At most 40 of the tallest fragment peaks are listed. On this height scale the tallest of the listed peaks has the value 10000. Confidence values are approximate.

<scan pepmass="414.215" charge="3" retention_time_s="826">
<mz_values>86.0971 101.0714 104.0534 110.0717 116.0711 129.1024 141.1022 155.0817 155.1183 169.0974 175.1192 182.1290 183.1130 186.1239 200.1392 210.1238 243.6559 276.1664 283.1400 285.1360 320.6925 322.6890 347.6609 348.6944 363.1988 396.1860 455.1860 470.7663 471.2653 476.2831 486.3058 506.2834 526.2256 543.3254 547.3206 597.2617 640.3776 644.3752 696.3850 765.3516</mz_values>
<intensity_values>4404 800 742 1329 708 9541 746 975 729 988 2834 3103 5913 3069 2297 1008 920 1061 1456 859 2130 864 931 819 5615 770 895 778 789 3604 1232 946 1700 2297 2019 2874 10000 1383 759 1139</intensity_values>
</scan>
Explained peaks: 175.1192 = y1; 276.1664 = y2; 363.1988 = y3; 476.2831 = y4; 547.3206 = y5; 644.3752 = y6; 322.6890 = y6^2; 455.1860 = b4; 526.2256 = b5; 597.2617 = b6; 347.6609 = b7^2; 765.3516 = b8; 86.0971 = imm L/I; 110.0717 = imm H
Peptide call: STEHAAPALSTR, 99%
Modifications: none; Chemical formula: C51H85N17O19; Theoretical neutral mass: 1239.6208 Da; Intensity explained: 36%; Protein match: ornithine aminotransferase (rocD, Q1CVT9); Position in protein: 2-13; Organism: Myxococcus xanthus; Precursor neutral mass: 1239.623 Da; Residues the ladder does not order: S1-H4

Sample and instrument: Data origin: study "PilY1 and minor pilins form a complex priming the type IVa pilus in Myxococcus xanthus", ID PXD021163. Taxonomy: Myxococcus xanthus DK 1622. Cells lysed in 2% SLS at 95 °C, reduced (TCEP), alkylated (iodoacetamide), acetone precipitated, trypsin digested, C18 desalted; nanoLC C18 120 min gradient on Q Exactive Plus, data-dependent MS/MS, label-free quantification (iBAQ). The sample: strain: DK1622 derivative. The digestion used trypsin.